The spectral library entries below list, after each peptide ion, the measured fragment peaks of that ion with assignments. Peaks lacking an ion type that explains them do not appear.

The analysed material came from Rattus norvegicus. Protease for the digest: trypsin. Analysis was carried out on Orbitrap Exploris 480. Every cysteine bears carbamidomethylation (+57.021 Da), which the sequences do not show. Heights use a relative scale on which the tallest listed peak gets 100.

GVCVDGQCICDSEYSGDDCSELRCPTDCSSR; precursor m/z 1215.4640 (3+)
129.102 31 [a2]; 133.043 95 [imm(C(cam))]; 157.097 16 [b2]; 175.119 10 [y1]; 232.111 49 [int(VC-CO)]; 260.107 26 [int(VC)];
289.133 8 [a3]; 301.115 6 [int(DGQ)]; 317.128 100 [b3]; 346.118 4 [int(GQC)]; 375.133 37 [int(CVD)]; 416.196 8 [b4];
461.145 6 [int(DGQC)]; 509.214 75 [y4]; 531.225 9 [b5]; 624.241 4 [y5]; 716.303 6 [b7]; 822.340 12 [y7];
982.370 12 [y8]; 1138.473 7 [y9]; 1251.558 17 [y10]; 1467.633 5 [y12]; 1627.662 56 [y13]; 1742.690 47 [y14];
1857.710 5 [y15]; 1914.738 19 [y16]; 2001.770 36 [y17]; 2164.835 35 [y18]; 2293.879 12 [y19]; 2380.909 79 [y20];
2495.937 29 [y21]; 2637.942 7 [y22-H2O]; 2655.967 72 [y22]; 2769.055 34 [y23]; 2929.085 48 [y24]; 3040.111 12 [y25-NH3];
3057.120 5 [y25]; 3114.161 50 [y26]; 3211.163 4 [y27-H2O]; 3229.190 50 [y27]; 3328.279 14 [y28]; 3488.305 7 [y29]
Assignment confidence: near certain, 99%